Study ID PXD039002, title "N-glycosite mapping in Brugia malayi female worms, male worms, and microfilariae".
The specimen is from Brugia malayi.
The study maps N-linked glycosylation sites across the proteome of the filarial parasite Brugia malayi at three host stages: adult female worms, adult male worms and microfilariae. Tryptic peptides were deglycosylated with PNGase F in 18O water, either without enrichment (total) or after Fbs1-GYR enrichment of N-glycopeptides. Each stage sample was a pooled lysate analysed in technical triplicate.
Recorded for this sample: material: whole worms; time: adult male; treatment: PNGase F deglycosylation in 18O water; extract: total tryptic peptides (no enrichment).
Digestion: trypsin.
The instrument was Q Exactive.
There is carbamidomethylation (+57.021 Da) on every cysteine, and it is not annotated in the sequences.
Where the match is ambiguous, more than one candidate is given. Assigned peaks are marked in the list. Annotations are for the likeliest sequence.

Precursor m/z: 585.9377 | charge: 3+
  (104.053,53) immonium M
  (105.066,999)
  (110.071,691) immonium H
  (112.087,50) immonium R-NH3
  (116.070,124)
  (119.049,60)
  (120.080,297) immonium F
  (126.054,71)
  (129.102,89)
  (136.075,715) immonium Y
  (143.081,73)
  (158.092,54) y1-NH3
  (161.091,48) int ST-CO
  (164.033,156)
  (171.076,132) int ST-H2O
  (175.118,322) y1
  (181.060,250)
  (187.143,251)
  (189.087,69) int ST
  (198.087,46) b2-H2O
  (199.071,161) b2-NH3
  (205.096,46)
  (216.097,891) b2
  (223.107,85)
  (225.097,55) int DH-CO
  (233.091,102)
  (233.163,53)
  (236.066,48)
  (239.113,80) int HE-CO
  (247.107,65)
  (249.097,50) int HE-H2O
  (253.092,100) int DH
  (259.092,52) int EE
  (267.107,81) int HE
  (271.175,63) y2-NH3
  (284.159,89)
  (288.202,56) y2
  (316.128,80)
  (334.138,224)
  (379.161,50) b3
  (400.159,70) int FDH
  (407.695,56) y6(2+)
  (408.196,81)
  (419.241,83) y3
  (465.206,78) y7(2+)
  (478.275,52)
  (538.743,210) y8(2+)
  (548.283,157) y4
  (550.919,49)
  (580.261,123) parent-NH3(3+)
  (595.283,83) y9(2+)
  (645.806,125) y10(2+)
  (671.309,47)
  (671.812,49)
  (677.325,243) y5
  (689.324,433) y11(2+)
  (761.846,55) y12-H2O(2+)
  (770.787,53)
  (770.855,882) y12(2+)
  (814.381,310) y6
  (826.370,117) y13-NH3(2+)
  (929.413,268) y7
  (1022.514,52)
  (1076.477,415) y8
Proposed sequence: SQYSTIFDHEEMLR 99%
PTMs: none
Molecular formula: C76H114N20O26S
Error: -1.2 ppm
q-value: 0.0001
Organism: Brugia malayi
Precursor neutral mass: 1754.791 Da